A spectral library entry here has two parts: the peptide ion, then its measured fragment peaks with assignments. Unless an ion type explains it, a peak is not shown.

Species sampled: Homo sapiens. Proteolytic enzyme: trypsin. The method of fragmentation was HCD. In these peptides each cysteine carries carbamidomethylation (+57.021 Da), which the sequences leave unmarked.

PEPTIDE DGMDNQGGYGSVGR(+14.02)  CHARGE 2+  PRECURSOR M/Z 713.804
104.053	27	imm. M
136.076	2	imm. Y
161.074	2	internal GM-CO
172.108	3	y1-NH3
173.055	3	b2
189.068	2	internal GM
189.135	6	y1
230.077	4	internal DN
243.108	4	internal NQ
246.156	17	y2
247.074	3	internal MD
276.102	2	a3
286.087	3	b3-H2O
304.096	8	b3
345.224	6	y3
358.137	2	internal DNQ
401.111	4	b4-H2O
419.123	8	b4
432.257	8	y4
438.719	2	y9-H2O++
489.278	38	y5
515.159	3	b5-H2O
516.140	5	b5-NH3
533.166	11	b5
553.745	2	y11-NH3++
619.267	2	y12-NH3++
643.214	2	b6-H2O
644.198	9	b6-NH3
652.342	17	y6
661.225	4	b6
701.224	4	b7-NH3
705.291	4	prec-NH3++
709.363	28	y7
748.373	2	y8-H2O
749.358	4	y8-NH3
758.248	2	b8-NH3
766.384	100	y8
876.429	2	y9-H2O
877.417	12	y9-NH3
894.442	20	y9
991.460	4	y10-NH3
1008.488	17	y10
1106.482	6	y11-NH3
1123.515	14	y11
Posterior probability: 99%

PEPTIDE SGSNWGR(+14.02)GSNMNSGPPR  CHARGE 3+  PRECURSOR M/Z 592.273
145.061	32	b2
159.092	20	imm. W
175.119	11	y1
202.083	14	internal SN
232.093	12	b3
272.171	9	y2
328.125	11	b4-H2O
352.198	15	y3-NH3
369.224	31	y3
426.245	65	y4
500.712	10	b10-NH3++
513.278	99	y5
586.598	15	prec-NH3+++
586.929	19	prec-NH3+++ M+1
610.295	19	y6-NH3
613.789	28	y12-NH3++
622.301	95	y12++
627.320	100	y6
706.829	34	y13-NH3++
715.341	76	y13++
758.359	24	y7
763.850	18	y14-NH3++
764.350	19	y14-NH3++ M+1
772.363	44	y14++
772.863	48	y14++ M+1
807.372	18	y15-NH3++
815.878	37	y15++
816.379	45	b8
844.391	14	y16++
844.890	22	y16++ M+1
872.397	11	y8
1000.424	15	b10-NH3
1017.449	23	b10
Posterior probability: 99%

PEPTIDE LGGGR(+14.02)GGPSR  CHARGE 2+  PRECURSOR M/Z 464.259
70.066	15	imm. P
86.097	56	imm. L/I
112.087	7	imm. R-NH3
115.051	2	internal GG
143.117	7	a2
158.092	5	y1-NH3
171.112	10	b2
175.119	34	y1
285.156	2	b4
313.674	5	y6-NH3++
342.177	2	y3-NH3
359.206	2	y3
379.208	3	y8++
407.716	2	y9++
416.224	6	y4
455.255	35	prec-H2O++
455.747	100	prec-NH3++
473.245	24	y5
569.310	2	b7
725.404	6	a9
735.394	3	b9-H2O
740.382	7	y8-NH3
753.392	12	b9
797.403	14	y9-NH3
Posterior probability: 99%

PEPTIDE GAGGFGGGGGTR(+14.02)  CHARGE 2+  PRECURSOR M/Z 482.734
101.071	14	a2
120.081	50	imm. F
129.066	13	b2
186.088	10	b3
215.114	9	a4
243.108	12	b4
262.117	9	internal GGF
361.684	8	y8++
372.166	24	b5-H2O
409.698	8	y10-H2O++
461.244	11	y5
473.729	13	prec-H2O++
518.267	32	y6
575.289	100	y7
722.357	19	y8
836.396	11	y10
Posterior probability: 99%